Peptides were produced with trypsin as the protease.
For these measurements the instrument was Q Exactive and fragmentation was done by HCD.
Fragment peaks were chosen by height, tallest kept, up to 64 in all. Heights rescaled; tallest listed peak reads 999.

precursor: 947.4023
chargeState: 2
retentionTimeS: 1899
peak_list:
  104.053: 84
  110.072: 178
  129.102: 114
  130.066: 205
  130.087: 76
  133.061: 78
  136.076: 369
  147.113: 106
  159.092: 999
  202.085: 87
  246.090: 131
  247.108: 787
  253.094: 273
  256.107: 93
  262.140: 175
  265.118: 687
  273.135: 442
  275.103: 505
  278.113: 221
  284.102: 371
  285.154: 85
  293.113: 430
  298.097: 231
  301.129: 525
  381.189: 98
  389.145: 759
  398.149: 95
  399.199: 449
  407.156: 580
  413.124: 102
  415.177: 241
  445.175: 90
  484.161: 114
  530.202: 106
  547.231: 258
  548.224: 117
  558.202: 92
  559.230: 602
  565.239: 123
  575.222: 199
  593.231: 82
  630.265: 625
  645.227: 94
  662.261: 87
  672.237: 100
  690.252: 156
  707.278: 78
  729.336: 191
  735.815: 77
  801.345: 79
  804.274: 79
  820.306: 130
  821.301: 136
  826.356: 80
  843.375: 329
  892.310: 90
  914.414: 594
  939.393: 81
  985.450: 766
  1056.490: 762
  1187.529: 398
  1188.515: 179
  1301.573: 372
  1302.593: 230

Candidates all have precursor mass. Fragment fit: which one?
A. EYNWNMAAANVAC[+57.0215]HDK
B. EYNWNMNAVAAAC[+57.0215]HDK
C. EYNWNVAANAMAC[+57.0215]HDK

Option A, EYNWNMAAANVAC[+57.0215]HDK.

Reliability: 99%
Fragment matches: 104.053 -> imm M, 110.072 -> imm H, 129.102 -> y1-H2O, 130.087 -> y1-NH3, 136.076 -> imm Y, 147.113 -> y1, 159.092 -> imm W, 246.090 -> int. NM, 253.094 -> int. HD, 262.140 -> y2, 265.118 -> a2, 273.135 -> int. NW-CO, 275.103 -> b2-H2O, 278.113 -> int. YN, 285.154 -> int. ANV, 293.113 -> b2, 298.097 -> int. C[+57.0215]H, 301.129 -> int. NW, 381.189 -> y3-H2O, 389.145 -> b3-H2O, 399.199 -> y3, 407.156 -> b3, 413.124 -> int. C[+57.0215]HD, 484.161 -> int. AC[+57.0215]HD, 559.230 -> y4, 565.239 -> a4, 575.222 -> b4-H2O, 593.231 -> b4, 630.265 -> y5, 690.252 -> b5-NH3, 707.278 -> b5, 729.336 -> y6, 735.815 -> y13-NH3 2+, 801.345 -> y14 2+, 820.306 -> b6-H2O, 826.356 -> y7-NH3, 843.375 -> y7, 914.414 -> y8, 985.450 -> y9, 1056.490 -> y10, 1187.529 -> y11, 1301.573 -> y12